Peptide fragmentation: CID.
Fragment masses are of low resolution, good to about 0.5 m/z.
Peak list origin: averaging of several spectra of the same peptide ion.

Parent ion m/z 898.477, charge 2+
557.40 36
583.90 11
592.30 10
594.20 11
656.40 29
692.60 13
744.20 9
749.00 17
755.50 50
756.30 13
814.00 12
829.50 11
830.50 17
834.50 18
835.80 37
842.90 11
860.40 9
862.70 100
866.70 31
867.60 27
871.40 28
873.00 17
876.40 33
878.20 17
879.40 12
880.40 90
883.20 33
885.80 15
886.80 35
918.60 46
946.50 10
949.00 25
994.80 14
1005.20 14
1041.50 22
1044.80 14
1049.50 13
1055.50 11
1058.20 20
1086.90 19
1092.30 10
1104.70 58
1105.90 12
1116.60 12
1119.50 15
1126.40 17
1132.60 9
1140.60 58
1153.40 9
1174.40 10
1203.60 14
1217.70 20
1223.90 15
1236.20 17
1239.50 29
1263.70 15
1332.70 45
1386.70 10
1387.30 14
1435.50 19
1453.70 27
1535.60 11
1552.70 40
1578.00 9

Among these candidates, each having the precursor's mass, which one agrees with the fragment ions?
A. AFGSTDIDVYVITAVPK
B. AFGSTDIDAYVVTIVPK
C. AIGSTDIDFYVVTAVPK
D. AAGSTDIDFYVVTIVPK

B, sequence AFGSTDIDAYVVTIVPK.

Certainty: 99%
Identified fragments:
ion	m/z
y5	557.40
y6	656.40
y7	755.50
b9-H2O	860.40
y8	918.60
b10	1041.50
y10	1104.70
b11	1140.60
y11	1217.70
b12	1239.50
y12	1332.70
b14	1453.70
b15	1552.70